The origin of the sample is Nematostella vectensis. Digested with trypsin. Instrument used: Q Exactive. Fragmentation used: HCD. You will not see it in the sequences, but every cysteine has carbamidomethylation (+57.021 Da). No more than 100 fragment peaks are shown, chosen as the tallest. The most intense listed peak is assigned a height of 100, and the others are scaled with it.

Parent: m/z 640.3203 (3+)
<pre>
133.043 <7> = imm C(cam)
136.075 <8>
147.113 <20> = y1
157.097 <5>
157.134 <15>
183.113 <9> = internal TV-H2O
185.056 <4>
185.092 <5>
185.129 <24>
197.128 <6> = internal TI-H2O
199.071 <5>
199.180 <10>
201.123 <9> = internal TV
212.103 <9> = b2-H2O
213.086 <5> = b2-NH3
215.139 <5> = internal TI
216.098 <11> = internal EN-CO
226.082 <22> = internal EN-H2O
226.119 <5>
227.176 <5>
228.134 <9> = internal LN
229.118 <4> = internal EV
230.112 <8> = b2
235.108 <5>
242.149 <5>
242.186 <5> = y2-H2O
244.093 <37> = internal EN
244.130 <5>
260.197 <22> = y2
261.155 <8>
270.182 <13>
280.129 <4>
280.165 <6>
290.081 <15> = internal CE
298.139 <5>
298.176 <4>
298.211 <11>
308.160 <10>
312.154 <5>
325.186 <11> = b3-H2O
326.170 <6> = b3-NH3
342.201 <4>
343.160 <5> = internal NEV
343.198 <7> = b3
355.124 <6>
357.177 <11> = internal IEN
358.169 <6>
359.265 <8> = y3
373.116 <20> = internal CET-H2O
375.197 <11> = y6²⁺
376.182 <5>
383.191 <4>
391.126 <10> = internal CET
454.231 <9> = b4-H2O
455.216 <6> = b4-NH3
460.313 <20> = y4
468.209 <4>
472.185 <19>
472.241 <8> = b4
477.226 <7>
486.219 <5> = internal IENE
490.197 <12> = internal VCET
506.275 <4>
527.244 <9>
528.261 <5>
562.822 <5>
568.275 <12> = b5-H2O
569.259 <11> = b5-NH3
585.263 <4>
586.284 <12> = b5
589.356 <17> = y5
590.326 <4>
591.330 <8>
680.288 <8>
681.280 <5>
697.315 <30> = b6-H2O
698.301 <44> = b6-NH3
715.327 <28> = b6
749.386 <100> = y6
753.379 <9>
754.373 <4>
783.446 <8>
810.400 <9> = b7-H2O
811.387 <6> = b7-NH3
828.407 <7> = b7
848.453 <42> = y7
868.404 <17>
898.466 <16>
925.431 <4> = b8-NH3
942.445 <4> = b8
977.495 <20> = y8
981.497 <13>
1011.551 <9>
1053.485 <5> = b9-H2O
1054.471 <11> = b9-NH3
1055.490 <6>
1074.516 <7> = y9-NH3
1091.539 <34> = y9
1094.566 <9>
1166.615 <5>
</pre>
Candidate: QTIENELNEVCETVLK
Reliability: very high
PTMs: only the fixed ones; Elemental formula: C80H135N21O31S; Calculated monoisotopic mass: 1917.9354 Da; Error: +1.9 ppm; Bonds covered: 14 of 15; Neutral mass: 1917.939 Da